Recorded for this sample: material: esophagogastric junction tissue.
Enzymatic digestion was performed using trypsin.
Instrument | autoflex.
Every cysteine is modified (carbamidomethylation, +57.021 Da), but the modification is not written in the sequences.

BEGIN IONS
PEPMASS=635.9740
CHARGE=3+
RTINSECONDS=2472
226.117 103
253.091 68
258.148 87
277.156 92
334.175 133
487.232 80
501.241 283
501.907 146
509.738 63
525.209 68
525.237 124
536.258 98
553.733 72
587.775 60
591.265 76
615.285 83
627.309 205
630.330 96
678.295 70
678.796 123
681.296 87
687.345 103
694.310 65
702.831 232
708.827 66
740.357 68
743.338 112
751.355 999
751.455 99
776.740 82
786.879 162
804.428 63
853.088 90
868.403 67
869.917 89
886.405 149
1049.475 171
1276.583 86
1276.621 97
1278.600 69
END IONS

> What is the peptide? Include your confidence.
1. AVYAPQNIYCVHVDEK 0.99

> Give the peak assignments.
m/z 226.117: internal PQ
m/z 258.148: y2-H2O
m/z 277.156: internal IY
m/z 334.175: b3
m/z 525.237: y8++
m/z 627.309: y5
m/z 630.330: b6
m/z 694.310: y11-NH3++
m/z 702.831: y11++
m/z 708.827: b12++
m/z 751.355: y12++
m/z 786.879: y13++
m/z 868.403: y14++
m/z 886.405: y7
m/z 1049.475: y8
m/z 1276.583: y10

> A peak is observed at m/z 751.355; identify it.
Assignment for m/z 751.355: y12++, i.e. the last 12 residues (PQNIYCVHVDEK), charge 2+.

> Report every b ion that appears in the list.
b3, b6 and b12.

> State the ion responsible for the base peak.
m/z 751.355 is labelled y12++, which refers to the last 12 residues (PQNIYCVHVDEK), charge 2+.

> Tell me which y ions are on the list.
y5, y7, y8, y10, y11, y12, y13 and y14.